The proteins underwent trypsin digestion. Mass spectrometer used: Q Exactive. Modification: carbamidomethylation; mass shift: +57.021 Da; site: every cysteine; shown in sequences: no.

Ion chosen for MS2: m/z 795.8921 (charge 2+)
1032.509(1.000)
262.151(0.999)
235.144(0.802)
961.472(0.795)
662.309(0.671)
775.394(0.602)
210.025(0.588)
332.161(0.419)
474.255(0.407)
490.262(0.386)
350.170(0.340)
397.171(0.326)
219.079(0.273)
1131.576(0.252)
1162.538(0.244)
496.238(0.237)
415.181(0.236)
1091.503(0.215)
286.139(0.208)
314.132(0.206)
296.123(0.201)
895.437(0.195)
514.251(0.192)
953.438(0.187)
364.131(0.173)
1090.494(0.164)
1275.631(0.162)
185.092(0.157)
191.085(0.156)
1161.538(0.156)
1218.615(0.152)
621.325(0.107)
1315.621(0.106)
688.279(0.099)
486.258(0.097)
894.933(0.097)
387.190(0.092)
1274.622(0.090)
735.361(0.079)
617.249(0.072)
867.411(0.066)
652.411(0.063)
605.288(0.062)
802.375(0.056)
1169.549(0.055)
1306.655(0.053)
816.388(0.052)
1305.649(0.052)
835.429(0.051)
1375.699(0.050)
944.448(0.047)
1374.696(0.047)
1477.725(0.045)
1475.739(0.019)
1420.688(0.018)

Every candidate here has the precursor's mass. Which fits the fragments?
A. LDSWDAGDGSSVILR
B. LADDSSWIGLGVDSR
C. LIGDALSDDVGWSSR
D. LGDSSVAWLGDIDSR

D; LGDSSVAWLGDIDSR.

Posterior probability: 0.99
Identified fragments: 262.151 y2 | 286.139 b3 | 490.262 y4 | 605.288 y5 | 662.309 y6 | 775.394 y7 | 816.388 b8 | 944.448 y8-NH3 | 961.472 y8 | 1032.509 y9 | 1131.576 y10 | 1218.615 y11 | 1305.649 y12 | 1306.655 y12+i